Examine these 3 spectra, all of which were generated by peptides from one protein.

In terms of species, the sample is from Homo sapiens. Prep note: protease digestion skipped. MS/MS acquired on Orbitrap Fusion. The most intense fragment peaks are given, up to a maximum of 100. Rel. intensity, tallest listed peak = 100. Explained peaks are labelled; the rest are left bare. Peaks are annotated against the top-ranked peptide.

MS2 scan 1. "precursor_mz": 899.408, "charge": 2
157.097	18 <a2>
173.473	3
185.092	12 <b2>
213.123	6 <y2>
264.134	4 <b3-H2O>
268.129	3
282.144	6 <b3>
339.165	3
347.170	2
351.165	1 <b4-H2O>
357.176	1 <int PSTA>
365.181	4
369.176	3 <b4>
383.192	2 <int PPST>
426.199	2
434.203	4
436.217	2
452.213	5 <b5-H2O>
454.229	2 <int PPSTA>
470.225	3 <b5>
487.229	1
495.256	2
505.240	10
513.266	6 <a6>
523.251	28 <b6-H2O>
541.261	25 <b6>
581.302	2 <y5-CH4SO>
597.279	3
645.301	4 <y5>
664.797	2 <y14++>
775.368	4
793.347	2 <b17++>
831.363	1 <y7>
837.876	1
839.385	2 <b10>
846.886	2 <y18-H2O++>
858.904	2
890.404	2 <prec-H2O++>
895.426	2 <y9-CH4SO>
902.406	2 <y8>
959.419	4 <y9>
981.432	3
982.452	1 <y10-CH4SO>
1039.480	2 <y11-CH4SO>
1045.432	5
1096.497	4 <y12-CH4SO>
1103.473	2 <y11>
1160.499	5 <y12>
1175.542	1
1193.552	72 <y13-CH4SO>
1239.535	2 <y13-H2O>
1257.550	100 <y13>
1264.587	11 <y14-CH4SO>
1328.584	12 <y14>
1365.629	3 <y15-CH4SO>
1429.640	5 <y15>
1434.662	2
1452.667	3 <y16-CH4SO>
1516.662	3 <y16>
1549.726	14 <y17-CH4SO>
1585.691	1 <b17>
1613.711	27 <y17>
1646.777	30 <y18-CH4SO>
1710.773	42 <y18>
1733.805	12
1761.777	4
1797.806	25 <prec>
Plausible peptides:
* SPPSTAPGGSGAGEERM(ox)PP | firm, 99%

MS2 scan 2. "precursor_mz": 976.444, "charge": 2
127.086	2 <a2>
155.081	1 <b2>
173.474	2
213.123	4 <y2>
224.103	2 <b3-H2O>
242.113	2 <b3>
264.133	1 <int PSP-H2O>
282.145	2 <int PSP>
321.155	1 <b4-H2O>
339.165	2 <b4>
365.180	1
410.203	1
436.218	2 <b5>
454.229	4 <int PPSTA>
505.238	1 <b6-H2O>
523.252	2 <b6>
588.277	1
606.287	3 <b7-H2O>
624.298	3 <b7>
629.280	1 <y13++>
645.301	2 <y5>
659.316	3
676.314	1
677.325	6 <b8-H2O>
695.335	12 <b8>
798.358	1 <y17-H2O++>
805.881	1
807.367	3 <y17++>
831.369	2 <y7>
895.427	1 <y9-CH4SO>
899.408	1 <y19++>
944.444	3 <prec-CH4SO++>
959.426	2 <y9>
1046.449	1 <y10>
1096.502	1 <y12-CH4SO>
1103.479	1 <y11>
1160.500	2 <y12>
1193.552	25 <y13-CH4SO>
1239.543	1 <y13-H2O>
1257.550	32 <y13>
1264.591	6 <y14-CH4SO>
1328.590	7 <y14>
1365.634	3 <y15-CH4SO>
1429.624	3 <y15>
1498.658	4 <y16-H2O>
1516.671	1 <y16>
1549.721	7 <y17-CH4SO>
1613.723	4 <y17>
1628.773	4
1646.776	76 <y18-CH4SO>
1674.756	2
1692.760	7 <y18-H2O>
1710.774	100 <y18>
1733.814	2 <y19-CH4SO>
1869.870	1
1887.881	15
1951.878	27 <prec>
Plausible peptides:
* GPSPPSTAPGGSGAGEERM(ox)PP | firm, 99%

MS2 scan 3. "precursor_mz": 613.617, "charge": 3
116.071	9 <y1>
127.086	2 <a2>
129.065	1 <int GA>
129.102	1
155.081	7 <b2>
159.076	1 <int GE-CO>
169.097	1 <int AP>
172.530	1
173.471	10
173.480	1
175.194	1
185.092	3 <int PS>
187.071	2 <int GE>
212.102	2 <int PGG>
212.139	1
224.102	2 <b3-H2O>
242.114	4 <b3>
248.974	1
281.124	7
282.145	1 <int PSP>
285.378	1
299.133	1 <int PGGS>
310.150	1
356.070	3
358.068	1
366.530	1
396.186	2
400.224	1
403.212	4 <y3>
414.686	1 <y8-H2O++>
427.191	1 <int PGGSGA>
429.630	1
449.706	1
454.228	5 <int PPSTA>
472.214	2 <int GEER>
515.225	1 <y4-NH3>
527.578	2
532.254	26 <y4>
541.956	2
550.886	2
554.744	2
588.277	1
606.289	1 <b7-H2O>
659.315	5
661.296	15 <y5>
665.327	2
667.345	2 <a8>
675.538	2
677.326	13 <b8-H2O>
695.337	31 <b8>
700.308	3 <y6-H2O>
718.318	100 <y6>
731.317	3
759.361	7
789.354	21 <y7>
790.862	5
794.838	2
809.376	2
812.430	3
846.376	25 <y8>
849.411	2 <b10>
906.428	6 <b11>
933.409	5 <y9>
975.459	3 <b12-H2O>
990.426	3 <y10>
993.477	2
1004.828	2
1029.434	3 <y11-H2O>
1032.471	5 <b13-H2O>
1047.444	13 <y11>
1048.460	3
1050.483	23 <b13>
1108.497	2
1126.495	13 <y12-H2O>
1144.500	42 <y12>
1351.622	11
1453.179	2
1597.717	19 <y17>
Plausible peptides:
* GPSPPSTAPGGSGAGEERMP | firm, 99%

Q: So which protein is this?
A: Interleukin-2 receptor subunit beta (IL2RB, P14784).

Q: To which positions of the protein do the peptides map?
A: GPSPPSTAPGGSGAGEERMP (437-456), GPSPPSTAPGGSGAGEERMPP (437-457), SPPSTAPGGSGAGEERMPP (439-457).

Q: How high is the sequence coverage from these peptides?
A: 21 of 551 residues (4%).